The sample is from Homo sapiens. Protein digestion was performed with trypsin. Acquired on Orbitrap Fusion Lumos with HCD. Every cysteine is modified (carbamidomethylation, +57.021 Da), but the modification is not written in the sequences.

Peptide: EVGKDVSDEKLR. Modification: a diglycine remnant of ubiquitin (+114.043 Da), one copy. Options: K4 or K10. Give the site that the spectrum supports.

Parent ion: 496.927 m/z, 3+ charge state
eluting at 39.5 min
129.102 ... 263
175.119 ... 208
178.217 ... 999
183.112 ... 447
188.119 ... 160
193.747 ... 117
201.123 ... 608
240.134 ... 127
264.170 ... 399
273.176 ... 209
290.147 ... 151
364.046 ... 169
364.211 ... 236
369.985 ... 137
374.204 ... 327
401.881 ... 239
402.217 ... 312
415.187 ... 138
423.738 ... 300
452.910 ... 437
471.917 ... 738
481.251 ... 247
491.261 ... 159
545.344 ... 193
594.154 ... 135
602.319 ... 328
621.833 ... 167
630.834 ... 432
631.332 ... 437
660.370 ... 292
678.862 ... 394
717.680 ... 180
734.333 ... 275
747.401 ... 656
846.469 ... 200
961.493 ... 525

Result: site K4, EVGK(gg)DVSDEKLR. What is seen for y6²⁺ at 374.204, y6 at 747.401 and y8 at 961.493 fits K4 and does not fit K10.

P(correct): 99%
Fragment annotation: 175.119: y1, 201.123: a2, 264.170: y4-H2O²⁺, 273.176: y4²⁺, 374.204: y6²⁺, 401.881: y9³⁺, 402.217: y9³⁺ 13C, 423.738: y7²⁺, 481.251: y8²⁺, 545.344: y4, 602.319: y9²⁺, 621.833: y10-H2O²⁺, 630.834: y10²⁺, 631.332: y10²⁺ 13C, 660.370: y5, 747.401: y6, 846.469: y7, 961.493: y8